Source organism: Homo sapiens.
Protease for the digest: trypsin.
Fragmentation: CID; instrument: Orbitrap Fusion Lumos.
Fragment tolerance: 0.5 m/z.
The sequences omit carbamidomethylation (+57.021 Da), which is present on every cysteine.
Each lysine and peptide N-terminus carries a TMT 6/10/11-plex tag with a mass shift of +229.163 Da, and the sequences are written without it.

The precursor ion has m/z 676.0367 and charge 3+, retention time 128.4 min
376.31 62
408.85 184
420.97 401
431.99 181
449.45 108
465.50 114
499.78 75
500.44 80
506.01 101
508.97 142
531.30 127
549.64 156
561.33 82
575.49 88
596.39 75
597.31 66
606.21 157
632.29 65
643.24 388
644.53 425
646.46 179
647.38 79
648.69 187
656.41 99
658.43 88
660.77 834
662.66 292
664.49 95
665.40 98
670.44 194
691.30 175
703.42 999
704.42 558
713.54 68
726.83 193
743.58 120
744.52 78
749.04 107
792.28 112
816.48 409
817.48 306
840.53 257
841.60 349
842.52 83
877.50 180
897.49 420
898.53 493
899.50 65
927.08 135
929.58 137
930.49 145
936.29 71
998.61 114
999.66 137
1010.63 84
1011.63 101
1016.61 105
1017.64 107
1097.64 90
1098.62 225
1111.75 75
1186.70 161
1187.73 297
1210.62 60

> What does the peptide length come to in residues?
Residue count: 18.

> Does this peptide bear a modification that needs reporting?
Nope.

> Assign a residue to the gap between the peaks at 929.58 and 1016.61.
Gap of 87.03 observed, consistent with residue mass 87.03 for serine (S).

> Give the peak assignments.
{"y8++": 420.97, "y9++": 449.45, "y10++": 506.01, "b3": 531.30, "y11++": 549.64, "y5": 575.49, "y12++": 606.21, "b4": 632.29, "y6": 646.46, "y6 13C": 647.38, "y13++ or b11++": 662.66, "y7 or b5": 703.42, "b14++": 792.28, "b6": 816.48, "y8": 840.53, "b15++": 841.60, "y9": 897.49, "b7": 929.58, "b8-H2O": 998.61, "y10": 1010.63, "b8": 1016.61, "y11": 1097.64, "b9-H2O": 1111.75, "b10": 1186.70, "y12": 1210.62}

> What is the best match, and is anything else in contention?
EGDTAILSLGHGAMVAVR - 99%

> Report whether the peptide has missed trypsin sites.
Zero.

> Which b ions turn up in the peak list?
b3, b4, b6, b7, b8, b10, b14 and b15.

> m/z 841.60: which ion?
The signal at m/z 841.60 corresponds to b15++, namely the first 15 residues (EGDTAILSLGHGAMV), charge 2+.

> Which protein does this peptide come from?
tRNA (adenine(58)-N(1))-methyltransferase catalytic subunit TRMT61A (TRMT61A, Q96FX7), residues 12 to 29.